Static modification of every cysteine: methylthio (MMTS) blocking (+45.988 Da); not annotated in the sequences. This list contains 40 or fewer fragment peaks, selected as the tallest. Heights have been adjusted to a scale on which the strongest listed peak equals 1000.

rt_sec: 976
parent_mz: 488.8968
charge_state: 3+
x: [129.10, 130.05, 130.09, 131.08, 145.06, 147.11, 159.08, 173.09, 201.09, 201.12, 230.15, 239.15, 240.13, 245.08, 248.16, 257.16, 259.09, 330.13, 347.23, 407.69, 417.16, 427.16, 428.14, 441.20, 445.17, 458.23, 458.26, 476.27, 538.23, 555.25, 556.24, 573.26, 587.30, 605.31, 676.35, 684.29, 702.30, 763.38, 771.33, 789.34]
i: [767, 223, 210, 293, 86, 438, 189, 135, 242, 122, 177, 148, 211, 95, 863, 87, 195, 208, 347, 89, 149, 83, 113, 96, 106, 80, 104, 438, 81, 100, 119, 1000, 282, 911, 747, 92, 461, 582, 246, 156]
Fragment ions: 147.11 [y1 +K] | 248.16 [y2 +T] | 347.23 [y3 +V] | 476.27 [y4 +E] | 605.31 [y5 +E] | 676.35 [y6 +A] | 763.38 [y7 +S] | 257.16 [b2 +KQ] | 458.23 [b5 +GSG] | 573.26 [b6 +D] | 702.30 [b7 +E] | 789.34 [b8 +S] | 129.10 [y1-18] | 130.09 [y1-17] | 230.15 [y2-18] | 458.26 [y4-18] | 587.30 [y5-18] | 239.15 [b2-18] | 240.13 [b2-17] | 555.25 [b6-18] | 556.24 [b6-17] | 684.29 [b7-18] | 771.33 [b8-18] | 131.08 [internal SA-28] | 145.06 [internal GS] | 159.08 [internal SA] | 173.09 [internal AE-28] | 201.09 [internal AE] | 201.12 [internal VT] | 245.08 [internal DE] | 259.09 [internal EE] | 330.13 [internal AEE] | 417.16 [internal ESAE]
Peptide: KQGSGDESAEEVTK, probability 99%
Theoretical neutral mass: 1463.6740 Da; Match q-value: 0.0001; Organism: Marchantia polymorpha

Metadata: Species: Marchantia polymorpha. Proteins were proteolysed with trypsin. Note that the data were acquired on Orbitrap Exploris 480 with HCD fragmentation.